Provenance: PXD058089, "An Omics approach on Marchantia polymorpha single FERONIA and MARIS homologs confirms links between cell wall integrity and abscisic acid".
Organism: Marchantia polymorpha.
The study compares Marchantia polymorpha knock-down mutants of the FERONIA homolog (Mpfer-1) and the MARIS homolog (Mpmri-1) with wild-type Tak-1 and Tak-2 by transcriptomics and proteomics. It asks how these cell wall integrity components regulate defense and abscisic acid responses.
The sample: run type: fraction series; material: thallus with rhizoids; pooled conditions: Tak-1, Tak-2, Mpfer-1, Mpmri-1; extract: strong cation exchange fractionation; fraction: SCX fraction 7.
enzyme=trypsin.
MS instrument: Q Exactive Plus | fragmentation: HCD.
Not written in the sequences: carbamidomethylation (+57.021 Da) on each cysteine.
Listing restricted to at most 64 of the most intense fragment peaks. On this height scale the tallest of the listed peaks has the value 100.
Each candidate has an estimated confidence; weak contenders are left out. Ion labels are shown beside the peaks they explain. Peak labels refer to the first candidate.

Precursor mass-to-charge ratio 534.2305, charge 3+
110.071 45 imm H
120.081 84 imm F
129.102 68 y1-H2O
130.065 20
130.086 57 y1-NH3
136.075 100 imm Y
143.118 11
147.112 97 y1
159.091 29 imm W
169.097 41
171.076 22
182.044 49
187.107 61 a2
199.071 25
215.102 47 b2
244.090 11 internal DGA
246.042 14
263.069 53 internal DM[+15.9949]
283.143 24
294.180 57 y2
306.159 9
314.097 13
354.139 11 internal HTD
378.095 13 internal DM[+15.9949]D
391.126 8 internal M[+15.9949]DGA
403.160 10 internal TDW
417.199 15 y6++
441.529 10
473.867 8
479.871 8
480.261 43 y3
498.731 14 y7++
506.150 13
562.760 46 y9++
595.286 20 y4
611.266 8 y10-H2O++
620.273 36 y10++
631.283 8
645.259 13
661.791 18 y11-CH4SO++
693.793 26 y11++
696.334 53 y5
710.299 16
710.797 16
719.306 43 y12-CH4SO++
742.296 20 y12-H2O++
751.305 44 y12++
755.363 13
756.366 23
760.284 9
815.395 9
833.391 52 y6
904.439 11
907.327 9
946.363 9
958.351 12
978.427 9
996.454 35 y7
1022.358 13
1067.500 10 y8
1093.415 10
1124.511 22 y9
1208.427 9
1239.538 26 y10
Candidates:
* VDM[+15.9949]DGAYHTDWFK - very strong, 99%
Molecular formula: C72H97N17O23S
Calculated monoisotopic mass: 1599.6664 Da
Error: +2.0 ppm
Explained intensity: 74%
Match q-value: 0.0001
Protein: 6-phosphogluconate dehydrogenase, decarboxylating (Mp_6g16320, A0AAF6BSN3)
Taxon: Marchantia polymorpha
Observed mass: 1599.670 Da
Stretches of unproven order: none